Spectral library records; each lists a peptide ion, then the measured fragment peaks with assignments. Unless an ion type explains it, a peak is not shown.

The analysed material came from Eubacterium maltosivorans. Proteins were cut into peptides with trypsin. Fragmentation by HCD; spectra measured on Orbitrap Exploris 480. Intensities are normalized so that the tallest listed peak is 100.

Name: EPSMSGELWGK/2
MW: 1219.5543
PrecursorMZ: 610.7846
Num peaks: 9
204.134 41 y(2)
209.092 23 b(2)-H2O
296.124 43 b(3)-H2O
390.213 42 y(3)
427.169 12 b(4)-H2O
503.300 23 y(4)
689.361 38 y(6)
776.392 100 y(7)
994.466 26 y(9)
Certainty: 99%

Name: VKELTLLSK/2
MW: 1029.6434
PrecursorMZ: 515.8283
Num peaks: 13
129.102 100 y(1)-H2O
147.113 11 y(1)
228.170 6 b(2)
234.145 7 y(2)
347.227 8 y(3)
357.210 5 b(3)
457.781 10 y(8)-NH3^2
460.319 5 y(4)
466.291 27 y(8)^2
674.445 11 y(6)
785.478 10 y(7)-H2O
803.484 60 y(7)
931.577 8 y(8)
Certainty: 99%

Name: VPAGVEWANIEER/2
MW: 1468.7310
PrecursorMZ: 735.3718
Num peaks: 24
141.102 16 int PA-CO
169.097 19 int PA
169.134 21 a(2)
175.119 10 y(1)
197.129 23 b(2)
226.118 14 int PAG
268.164 13 b(3)
297.193 25 a(4)
304.162 12 y(2)
325.185 39 b(4)
396.260 15 a(5)
424.251 9 b(5)
454.231 23 int PAGVE
553.296 11 b(6)
640.310 10 int PAGVEW
660.334 20 y(5)
685.837 100 y(12)^2
731.362 39 y(6)
917.446 65 y(7)
1046.489 95 y(8)
1145.552 19 y(9)
1202.588 49 y(10)
1273.614 62 y(11)
1370.676 16 y(12)
Certainty: 99%